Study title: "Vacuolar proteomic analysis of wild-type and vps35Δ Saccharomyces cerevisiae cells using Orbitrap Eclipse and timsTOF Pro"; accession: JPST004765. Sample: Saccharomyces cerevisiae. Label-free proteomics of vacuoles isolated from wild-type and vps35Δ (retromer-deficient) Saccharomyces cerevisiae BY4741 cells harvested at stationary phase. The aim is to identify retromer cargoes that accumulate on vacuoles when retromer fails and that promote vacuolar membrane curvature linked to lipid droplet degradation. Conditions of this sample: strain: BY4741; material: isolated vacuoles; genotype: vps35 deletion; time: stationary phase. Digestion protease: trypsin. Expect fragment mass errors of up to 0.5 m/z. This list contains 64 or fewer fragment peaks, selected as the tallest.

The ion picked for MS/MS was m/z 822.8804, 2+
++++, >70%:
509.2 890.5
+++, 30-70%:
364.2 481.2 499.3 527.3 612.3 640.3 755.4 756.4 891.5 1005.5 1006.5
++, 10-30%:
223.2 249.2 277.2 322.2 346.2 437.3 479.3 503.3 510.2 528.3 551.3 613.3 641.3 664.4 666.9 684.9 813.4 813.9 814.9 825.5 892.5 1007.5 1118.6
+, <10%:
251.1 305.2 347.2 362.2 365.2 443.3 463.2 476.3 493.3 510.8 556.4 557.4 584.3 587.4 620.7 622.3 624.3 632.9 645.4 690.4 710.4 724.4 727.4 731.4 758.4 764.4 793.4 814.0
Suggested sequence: FESYIDPEINDFR 0.99
Modified residues: none | Molecular formula: C75H105N17O25 | Calculated mass: 1643.7468 Da | Bond coverage: 10 of 12 | Protein: V-type proton ATPase subunit D (VMA8, P32610) | Species: Saccharomyces cerevisiae | Measured neutral mass: 1643.746 Da
Fragment assignments:
* 249.2 = a2
* 277.2 = b2
* 305.2 = y2-NH3
* 322.2 = y2
* 346.2 = b3-H2O
* 364.2 = b3
* 365.2 = b3 M+1
* 437.3 = y3
* 499.3 = a4
* 503.3 = y8²⁺
* 509.2 = b4-H2O
* 510.2 = b4-H2O M+1
* 527.3 = b4
* 528.3 = b4 M+1
* 551.3 = y4
* 612.3 = a5
* 622.3 = b5-H2O
* 640.3 = b5
* 641.3 = b5 M+1
* 664.4 = y5
* 684.9 = y11²⁺
* 727.4 = a6
* 755.4 = b6
* 793.4 = y6
* 813.9 = p-H2O²⁺
* 890.5 = y7
* 891.5 = y7 M+1
* 1005.5 = y8
* 1118.6 = y9